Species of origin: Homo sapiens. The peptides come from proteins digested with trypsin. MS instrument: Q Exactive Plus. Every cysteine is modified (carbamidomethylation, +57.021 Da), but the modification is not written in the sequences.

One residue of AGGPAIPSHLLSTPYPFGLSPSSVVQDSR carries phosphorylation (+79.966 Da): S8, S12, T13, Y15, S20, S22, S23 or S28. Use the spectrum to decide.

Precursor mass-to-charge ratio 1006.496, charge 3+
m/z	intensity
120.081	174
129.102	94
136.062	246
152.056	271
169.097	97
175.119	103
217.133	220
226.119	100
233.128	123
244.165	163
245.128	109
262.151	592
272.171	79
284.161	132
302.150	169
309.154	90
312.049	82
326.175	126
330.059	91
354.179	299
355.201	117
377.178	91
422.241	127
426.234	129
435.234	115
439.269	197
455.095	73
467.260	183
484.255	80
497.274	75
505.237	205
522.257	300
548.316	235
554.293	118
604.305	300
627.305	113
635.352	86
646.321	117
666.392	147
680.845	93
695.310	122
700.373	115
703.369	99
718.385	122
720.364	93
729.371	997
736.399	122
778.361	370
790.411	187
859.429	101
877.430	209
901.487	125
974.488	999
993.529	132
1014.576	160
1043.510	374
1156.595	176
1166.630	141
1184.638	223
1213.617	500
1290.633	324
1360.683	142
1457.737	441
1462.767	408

Answer: S20 (AGGPAIPSHLLSTPYPFGLS[Phospho]PSSVVQDSR). What is seen for y8 at 877.430 and y9 at 974.488 fits S20 and does not fit S22. It is S20, and not S23, that fits y7 at 790.411, y8 at 877.430 and y9 at 974.488. y14(2+) at 778.361 and b15 at 1462.767 can be matched with the modification on S20, but not with it on Y15.

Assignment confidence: very high
Assigned peaks:
y1 175.119
y2 262.151
y3 377.178
y4 505.237
y5 604.305
y6 703.369
y7 790.411
y8 877.430
y9 974.488
y14(2+) 778.361
b5 354.179
b6 467.260
b10 901.487
b11 1014.576
b15 1462.767
y8-H2O 859.429
y10-H3PO4 1043.510
y10-H3PO4(2+) 522.257
y11-H3PO4 1156.595
y12-H3PO4 1213.617
y13-H3PO4 1360.683
y13-H3PO4(2+) 680.845
y14-H3PO4 1457.737
y14-H3PO4(2+) 729.371
b13-H2O 1184.638
a6 439.269
internal PA 169.097
internal PF-CO 217.133
internal GPA 226.119
internal PF 245.128
internal PFG 302.150
internal IPSH 435.234
internal PSHLL 548.316
internal PSHLLS 635.352
immonium F 120.081